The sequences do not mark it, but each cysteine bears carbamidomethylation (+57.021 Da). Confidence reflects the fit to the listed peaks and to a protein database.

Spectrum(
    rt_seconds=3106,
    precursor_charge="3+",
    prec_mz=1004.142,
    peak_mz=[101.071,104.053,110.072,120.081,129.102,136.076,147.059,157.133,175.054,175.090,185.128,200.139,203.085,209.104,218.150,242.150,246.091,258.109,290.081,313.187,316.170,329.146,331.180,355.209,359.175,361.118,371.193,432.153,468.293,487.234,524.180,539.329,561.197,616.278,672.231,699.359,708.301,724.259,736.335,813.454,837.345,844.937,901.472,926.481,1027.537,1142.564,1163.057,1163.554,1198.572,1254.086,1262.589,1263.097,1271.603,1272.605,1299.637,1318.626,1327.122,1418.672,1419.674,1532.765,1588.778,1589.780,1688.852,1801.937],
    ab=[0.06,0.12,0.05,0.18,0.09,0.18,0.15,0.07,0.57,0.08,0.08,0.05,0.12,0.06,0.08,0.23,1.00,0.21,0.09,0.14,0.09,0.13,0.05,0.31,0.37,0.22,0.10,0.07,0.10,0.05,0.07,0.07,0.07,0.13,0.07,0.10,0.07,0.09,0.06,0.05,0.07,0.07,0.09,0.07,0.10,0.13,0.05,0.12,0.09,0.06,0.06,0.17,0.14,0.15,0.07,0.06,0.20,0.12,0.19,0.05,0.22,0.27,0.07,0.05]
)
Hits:
#1 [+43.0058]-MALQEACEAYLVGLFEDTNLCAIHAK	0.99
Elemental formula: C130H204N34O42S3 | Calculated monoisotopic mass: 3009.4035 Da | Bond coverage: 16 of 25 | Protein match: Histone H3.1 (H3C1, P68431) | Species: Homo sapiens | Measured neutral mass: 3009.404 Da | Residues whose order the peaks leave open: A6-V12, G13-L14, N19-L20, A25-K26
Fragment ions:
mz,ion
101.071,Q immonium
104.053,M immonium
110.072,H immonium
120.081,F immonium
129.102,y1-H2O
136.076,Y immonium
147.059,a1
157.133,int(AL-CO)
175.054,b1
185.128,int(AL)
200.139,y2-H2O
209.104,int(HA)
218.150,y2
242.150,int(LQ)
246.091,b2
258.109,int(QE)
290.081,int(CE)
313.187,int(ALQ)
329.146,int(QEA)
331.180,a3
355.209,y3
359.175,b3
361.118,int(EAC)
371.193,int(LQE)
432.153,int(ACEA)
468.293,y4
487.234,b4
524.180,int(CEAY)
539.329,y5
616.278,b5
699.359,y6
926.481,y8
1027.537,y9
1142.564,y10
1254.086,y22-NH3++
1262.589,y22++
1263.097,y22++ isotope
1271.603,y11
1272.605,y11 isotope
1418.672,y12
1419.674,y12 isotope
1588.778,y14
1589.780,y14 isotope

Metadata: organism=Homo sapiens. Conditions of this sample: clinical group: histologically normal; time: fetal; material: ovary; extract: basic reversed-phase peptide fractionation; method: basic reversed-phase fractionation, LTQ Orbitrap Velos; fraction: 13. Dissociation method: HCD.